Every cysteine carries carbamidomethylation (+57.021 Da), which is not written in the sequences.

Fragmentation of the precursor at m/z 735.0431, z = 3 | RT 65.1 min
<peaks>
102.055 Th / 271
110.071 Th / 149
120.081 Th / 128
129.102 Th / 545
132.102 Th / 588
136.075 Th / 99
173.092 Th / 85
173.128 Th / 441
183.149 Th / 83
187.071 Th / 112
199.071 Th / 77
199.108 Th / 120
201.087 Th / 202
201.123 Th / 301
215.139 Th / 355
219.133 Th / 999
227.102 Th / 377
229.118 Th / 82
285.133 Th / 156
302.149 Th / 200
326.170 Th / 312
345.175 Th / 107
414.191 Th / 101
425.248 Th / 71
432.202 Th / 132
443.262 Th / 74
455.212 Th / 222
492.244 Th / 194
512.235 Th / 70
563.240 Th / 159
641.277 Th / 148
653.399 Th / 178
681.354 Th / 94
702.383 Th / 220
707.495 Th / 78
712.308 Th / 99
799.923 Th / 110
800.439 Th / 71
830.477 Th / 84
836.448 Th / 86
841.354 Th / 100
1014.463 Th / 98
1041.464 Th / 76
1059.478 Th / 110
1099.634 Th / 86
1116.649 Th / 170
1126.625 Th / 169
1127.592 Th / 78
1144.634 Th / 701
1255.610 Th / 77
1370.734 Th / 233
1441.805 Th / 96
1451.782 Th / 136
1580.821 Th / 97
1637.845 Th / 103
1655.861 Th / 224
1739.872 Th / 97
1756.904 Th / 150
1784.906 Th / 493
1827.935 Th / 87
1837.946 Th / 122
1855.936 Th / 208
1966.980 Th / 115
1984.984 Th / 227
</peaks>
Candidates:
  KTDFPIKNTVPEVEGEAESI [very high, 99%]
Mods: none
Chemical formula: C97H155N23O35
Monoisotopic mass: 2202.1056 Da
Mass error: +0.9 ppm
Intensity explained: 68%
Protein: Protein numb homolog (Numb, Q9QZS3)
Organism: Mus musculus
Order not shown by the fragments: K1-D3, P5-I6, N8-V10, P11-E12, V13-E14
Peak labels:
mz,ion
132.102,y1
219.133,y2
1059.478,y10
345.175,b3
173.092,b3²⁺
492.244,b4
702.383,b6
830.477,b7
1144.634,b10
1370.734,b12
799.923,b14²⁺
1655.861,b15
1784.906,b16
1855.936,b17
1984.984,b18
201.123,y2-H2O
1041.464,y10-H2O
1126.625,b10-H2O
1451.782,b13-H2O
1580.821,b14-H2O
1637.845,b15-H2O
1837.946,b17-H2O
1966.980,b18-H2O
1756.904,a16
1827.935,a17
187.071,internal-EG
199.108,internal-PE-CO
201.087,internal-EA
227.102,internal-PE
229.118,internal-EV
326.170,internal-VPE
443.262,internal-KNTV
455.212,internal-PEVE
512.235,internal-PEVEG
641.277,internal-PEVEGE
653.399,internal-PIKNTV
102.055,imm(E)
120.081,imm(F)

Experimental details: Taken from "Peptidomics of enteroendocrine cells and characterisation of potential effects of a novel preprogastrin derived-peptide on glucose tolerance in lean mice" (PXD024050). Derived from Mus musculus. Digestion enzyme: none used. The mass spectrometer used for acquisition was Q Exactive.